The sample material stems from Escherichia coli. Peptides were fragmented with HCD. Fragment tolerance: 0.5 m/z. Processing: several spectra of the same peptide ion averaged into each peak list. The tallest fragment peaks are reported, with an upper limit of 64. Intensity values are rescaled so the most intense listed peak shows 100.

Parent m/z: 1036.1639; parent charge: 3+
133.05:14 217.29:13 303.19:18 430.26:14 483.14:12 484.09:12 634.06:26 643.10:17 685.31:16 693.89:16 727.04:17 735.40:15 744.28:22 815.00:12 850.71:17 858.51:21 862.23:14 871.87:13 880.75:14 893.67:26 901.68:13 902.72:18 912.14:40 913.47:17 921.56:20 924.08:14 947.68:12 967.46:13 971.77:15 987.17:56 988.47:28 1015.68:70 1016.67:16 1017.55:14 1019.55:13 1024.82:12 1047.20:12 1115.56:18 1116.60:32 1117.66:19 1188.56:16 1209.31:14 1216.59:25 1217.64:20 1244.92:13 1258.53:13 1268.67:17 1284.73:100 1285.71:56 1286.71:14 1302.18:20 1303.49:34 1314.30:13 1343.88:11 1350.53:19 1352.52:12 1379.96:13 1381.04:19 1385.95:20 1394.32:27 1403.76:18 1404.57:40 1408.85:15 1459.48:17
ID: AADIRSDEEQTSTTTDTPATPARVSTTLGN (99%)
Formula: C125H208N38O54
Bonds covered: 14 of 29
From protein: LPS-assembly lipoprotein LptE (lptE, P0ADC1)
Protein positions: 164-193
Taxon: Escherichia coli
Residues the ladder does not order: A1-E8, E9-Q10, T14-D16, P18-A19, P21-V24, S25-T26
Explained peaks:
133.05 y1
303.19 y3
1015.68 y10
1116.60 y11
1284.73 y13
643.10 y13 2+
1385.95 y14
902.72 y18 2+
858.51 b8
1115.56 b10
1216.59 b11
1303.49 b12
1404.57 b13
912.14 b17 2+
1258.53 b24 2+
1352.52 b26 2+
1459.48 b28 2+
893.67 y18-H2O 2+
1188.56 a11
1016.67 y10 isotope
1117.66 y11 isotope
1217.64 b11 isotope
1285.71 y13 isotope